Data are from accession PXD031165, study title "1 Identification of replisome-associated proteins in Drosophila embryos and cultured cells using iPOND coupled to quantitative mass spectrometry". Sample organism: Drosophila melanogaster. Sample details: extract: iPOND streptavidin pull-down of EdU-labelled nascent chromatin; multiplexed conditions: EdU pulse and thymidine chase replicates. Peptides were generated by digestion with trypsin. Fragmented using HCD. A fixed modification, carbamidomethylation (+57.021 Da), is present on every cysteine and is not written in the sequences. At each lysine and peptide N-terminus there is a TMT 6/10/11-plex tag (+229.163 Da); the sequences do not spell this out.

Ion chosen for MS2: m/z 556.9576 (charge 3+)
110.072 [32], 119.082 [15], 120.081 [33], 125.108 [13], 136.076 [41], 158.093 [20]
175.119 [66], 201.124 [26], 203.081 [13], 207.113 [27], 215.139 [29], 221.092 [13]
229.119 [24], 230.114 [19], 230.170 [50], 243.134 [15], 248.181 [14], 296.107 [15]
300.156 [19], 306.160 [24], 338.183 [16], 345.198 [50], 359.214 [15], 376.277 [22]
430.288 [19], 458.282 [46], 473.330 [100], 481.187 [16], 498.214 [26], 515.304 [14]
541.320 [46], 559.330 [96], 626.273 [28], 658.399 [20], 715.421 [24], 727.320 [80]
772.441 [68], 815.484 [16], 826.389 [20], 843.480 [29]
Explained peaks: y1 +R 175.119; y2 +Y 338.183; y3 +C 498.214; y4 +Q 626.273; y5 +T 727.320; y6 +V 826.389; b1 +D 345.198; b2 +L 458.282; b3 +T 559.330; b4 +V 658.399; b5 +G 715.421; b6 +G 772.441; b7 +A 843.480; y1-NH3 158.093; y3-NH3 481.187; b3-H2O 541.320; a2 430.288; a7 815.484; TV internal 201.124; LT internal 215.139; TQ internal 230.114; Imm-Y 136.076; tag ion 230.170
Match: DLTVGGAVTQCYR
Probability: 99%
PTMs: only the fixed ones | Chemical formula: C68[13C]4H118N19[15N]O23S | Precursor error: +0.3 ppm | Share of listed intensity explained: 68% | Cleavages seen: 12 of 12 | Protein: Large ribosomal subunit protein eL20 (RpL18A, P41093) | Precursor neutral mass: 1667.851 Da | Order taken from the database: none